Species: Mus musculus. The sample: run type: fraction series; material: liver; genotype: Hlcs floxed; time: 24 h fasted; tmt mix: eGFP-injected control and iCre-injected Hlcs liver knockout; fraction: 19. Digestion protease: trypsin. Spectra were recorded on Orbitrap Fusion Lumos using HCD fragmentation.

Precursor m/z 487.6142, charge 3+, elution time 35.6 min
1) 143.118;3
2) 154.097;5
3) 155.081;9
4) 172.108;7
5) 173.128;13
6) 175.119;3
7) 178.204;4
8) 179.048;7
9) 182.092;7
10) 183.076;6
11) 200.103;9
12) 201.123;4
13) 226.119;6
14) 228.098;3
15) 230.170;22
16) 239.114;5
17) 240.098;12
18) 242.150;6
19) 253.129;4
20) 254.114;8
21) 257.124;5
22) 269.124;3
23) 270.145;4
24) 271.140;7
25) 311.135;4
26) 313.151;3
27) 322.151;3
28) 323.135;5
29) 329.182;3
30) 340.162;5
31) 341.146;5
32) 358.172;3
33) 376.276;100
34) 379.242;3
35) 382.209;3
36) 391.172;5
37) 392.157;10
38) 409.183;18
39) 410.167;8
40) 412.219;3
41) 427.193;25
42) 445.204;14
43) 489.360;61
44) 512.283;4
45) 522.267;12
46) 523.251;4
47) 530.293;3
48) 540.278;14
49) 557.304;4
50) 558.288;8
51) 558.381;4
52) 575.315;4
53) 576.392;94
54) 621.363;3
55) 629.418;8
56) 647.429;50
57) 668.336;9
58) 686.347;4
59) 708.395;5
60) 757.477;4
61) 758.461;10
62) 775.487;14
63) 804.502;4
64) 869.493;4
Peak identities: 172.108 [a2]; 173.128 [SL-CO internal]; 182.092 [b2-H2O]; 183.076 [b2-NH3]; 200.103 [b2]; 201.123 [SL internal]; 230.170 [whole tag]; 242.150 [LQ internal]; 253.129 [b3-H2O]; 254.114 [b3-NH3]; 257.124 [QQ internal]; 271.140 [b3]; 329.182 [SLQ internal]; 340.162 [b4-H2O]; 341.146 [b4-NH3]; 358.172 [b4]; 376.276 [y1]; 379.242 [y5-H2O(2+)]; 427.193 [b5-H2O]; 445.204 [b5]; 489.360 [y2]; 530.293 [a6]; 540.278 [b6-H2O]; 558.288 [b6]; 558.381 [y3-H2O]; 576.392 [y3]; 629.418 [y4-H2O]; 647.429 [y4]; 668.336 [b7-H2O]; 686.347 [b7]; 757.477 [y5-H2O]; 758.461 [y5-NH3]; 775.487 [y5]
Proposed peptides:
- QAASSLQQASLK(tmt): 99%
Mods: a TMT 6/10/11-plex tag on K12
Molecular formula: C59[13C]4H110N17[15N]O21
Theoretical neutral mass: 1459.8197 Da
Precursor mass error: +0.7 ppm
Intensity explained: 76%
From protein: Stress-70 protein, mitochondrial (Hspa9, P38647)
Species: Mus musculus
Neutral mass: 1459.821 Da
Residues the ladder does not order: Q1-A2